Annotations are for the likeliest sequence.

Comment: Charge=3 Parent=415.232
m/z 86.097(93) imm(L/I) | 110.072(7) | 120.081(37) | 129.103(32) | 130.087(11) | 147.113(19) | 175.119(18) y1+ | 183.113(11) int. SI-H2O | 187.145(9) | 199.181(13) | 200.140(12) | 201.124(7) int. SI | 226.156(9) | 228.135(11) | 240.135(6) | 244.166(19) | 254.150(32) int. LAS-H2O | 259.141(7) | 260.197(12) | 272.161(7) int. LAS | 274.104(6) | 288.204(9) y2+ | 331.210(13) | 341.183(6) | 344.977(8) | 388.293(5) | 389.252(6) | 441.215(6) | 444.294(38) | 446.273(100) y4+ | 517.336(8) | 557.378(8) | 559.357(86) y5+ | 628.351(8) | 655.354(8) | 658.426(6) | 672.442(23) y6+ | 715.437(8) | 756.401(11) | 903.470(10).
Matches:
1. NERN(+0.98)GLLASIR - 85%
2. N(+0.98)ERNGLLASIR - 15%
Positional isomers that this scan does not fully resolve.
PTMs: deamidation on N4
Chemical formula: C51H90N18O18
Theoretical neutral mass: 1242.6680 Da
Explained intensity: 52%
Bonds covered: 5 of 10
Precursor neutral mass: 1242.674 Da

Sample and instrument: In terms of species, the sample is from Borreliella burgdorferi. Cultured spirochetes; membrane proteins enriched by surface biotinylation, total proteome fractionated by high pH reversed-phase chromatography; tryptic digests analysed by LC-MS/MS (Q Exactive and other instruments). Sample details: run type: fraction series; strain: B31-5A4; extract: total proteome, high pH reversed-phase fractionation; fraction: fraction 14.